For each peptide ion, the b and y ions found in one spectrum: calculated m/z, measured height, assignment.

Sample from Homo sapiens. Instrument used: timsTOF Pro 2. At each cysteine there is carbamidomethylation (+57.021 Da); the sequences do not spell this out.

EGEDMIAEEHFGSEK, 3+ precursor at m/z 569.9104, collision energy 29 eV
316.114 8 b3
352.672 14 y6++
417.193 19 y7++
420.209 5 y4
431.141 7 b4
481.714 23 y8++
517.233 82 y9++
562.181 16 b5
567.277 7 y5
571.227 7 b10++
573.775 100 y10++
639.295 26 y11++
696.809 81 y12++
704.336 12 y6
746.303 9 b7
761.330 14 y13++
789.841 23 y14++
833.379 22 y7
875.345 12 b8
962.421 12 y8
1033.458 27 y9
1146.543 12 y10
1277.583 10 y11
1432.568 4 b13

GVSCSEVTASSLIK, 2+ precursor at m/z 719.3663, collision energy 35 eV
244.129 61 b3
260.197 42 y2
373.281 59 y3
404.160 24 b4
460.313 41 y4
491.192 34 b5
547.345 46 y5
618.382 100 y6
620.234 42 b6
719.303 8 b7
719.430 97 y7
818.498 51 y8
820.351 19 b8
891.388 8 b9
947.541 42 y9
1034.573 16 y10
1194.604 34 y11
1281.635 36 y12

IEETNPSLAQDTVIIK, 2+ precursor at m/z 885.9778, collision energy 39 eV
243.134 48 b2
372.177 32 b3
373.281 45 y3
472.349 40 y4
473.224 62 b4
573.397 27 y5
587.267 96 b5
684.320 52 b6
688.424 42 y6
771.352 9 b7
816.483 61 y7
884.436 73 b8
887.520 79 y8
955.473 34 b9
1000.604 39 y9
1083.532 38 b10
1087.636 50 y10
1184.688 100 y11
1198.559 38 b11
1298.731 24 y12
1299.606 10 b12
1398.675 63 b13
1399.779 38 y13
1511.759 9 b14

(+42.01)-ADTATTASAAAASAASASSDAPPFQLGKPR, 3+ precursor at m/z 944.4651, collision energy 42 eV
401.167 80 b4
502.214 39 b5
570.372 76 y5
603.262 61 b6
761.331 29 b8
779.405 79 y15++
893.958 78 y18++
903.405 96 b10
929.476 89 y19++
1000.513 79 y21++
1036.032 79 y22++
1079.548 66 y23++
1110.642 17 y10
1115.067 92 y24++
1165.590 76 y25++
1216.114 100 y26++
1274.586 84 b15

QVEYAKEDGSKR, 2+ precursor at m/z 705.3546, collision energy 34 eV
447.267 51 y4
520.240 23 b4
591.277 47 b5
691.337 100 y6
890.469 77 y8
1182.575 43 y10